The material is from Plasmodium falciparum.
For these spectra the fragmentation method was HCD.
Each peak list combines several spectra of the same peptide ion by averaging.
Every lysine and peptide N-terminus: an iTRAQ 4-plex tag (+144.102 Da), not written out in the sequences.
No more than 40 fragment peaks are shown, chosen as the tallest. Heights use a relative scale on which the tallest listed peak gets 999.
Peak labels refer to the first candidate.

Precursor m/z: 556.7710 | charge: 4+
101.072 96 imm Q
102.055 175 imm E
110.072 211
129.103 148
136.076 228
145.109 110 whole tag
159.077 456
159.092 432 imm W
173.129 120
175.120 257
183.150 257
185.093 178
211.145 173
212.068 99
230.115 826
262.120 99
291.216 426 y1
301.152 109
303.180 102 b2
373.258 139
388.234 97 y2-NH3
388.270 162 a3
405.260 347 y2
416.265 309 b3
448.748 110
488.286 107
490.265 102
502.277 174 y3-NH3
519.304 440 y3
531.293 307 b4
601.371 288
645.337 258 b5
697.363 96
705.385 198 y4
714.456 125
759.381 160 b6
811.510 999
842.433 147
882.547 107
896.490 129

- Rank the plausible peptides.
  - TGIDNNEQFNNQWNNK - 0.99

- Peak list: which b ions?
  b2, b3, b4, b5 and b6.

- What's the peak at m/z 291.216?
  m/z 291.216 = y1; the last residue (K), charge 1+.